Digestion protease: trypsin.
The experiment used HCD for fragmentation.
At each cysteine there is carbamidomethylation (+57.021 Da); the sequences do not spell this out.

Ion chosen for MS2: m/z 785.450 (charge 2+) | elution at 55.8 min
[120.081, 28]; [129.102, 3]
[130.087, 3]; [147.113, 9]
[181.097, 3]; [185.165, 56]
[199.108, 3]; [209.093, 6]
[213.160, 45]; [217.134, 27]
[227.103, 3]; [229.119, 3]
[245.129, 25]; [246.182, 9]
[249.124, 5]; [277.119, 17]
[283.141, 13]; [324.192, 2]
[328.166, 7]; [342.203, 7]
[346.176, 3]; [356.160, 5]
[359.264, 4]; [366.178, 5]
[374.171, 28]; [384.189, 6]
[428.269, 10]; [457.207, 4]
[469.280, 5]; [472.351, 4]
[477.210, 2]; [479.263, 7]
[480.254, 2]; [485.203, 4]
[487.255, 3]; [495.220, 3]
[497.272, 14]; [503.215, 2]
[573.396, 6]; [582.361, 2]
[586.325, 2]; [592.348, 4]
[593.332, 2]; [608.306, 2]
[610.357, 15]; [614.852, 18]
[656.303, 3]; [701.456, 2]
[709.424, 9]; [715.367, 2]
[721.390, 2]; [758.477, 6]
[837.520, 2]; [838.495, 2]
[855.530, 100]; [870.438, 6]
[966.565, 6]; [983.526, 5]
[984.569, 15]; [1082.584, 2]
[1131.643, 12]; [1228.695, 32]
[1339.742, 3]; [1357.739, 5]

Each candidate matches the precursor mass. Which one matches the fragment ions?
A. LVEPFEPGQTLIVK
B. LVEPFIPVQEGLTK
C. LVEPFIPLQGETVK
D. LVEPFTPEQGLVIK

The answer is LVEPFEPGQTLIVK, option A.

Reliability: 99%
Ion assignments:
120.081: F immonium
129.102: y1-H2O
130.087: y1-NH3
147.113: y1
185.165: a2
199.108: internal-EP-CO
209.093: internal-EP-H2O
213.160: b2
217.134: internal-PF-CO
227.103: internal-EP
229.119: internal-VE
245.129: internal-PF
246.182: y2
249.124: internal-FE-CO
277.119: internal-FE
283.141: internal-PGQ
324.192: b3-H2O
342.203: b3
356.160: internal-EPF-H2O
359.264: y3
374.171: internal-EPF
384.189: internal-PGQT
428.269: y8++
472.351: y4
497.272: internal-PGQTL
503.215: internal-EPFE
573.396: y5
586.325: b5
610.357: internal-PGQTLI
614.852: y11++
656.303: internal-PFEPGQ
701.456: y6
715.367: b6
758.477: y7
837.520: y8-H2O
855.530: y8
966.565: y9-H2O
984.569: y9
1131.643: y10
1228.695: y11
1357.739: y12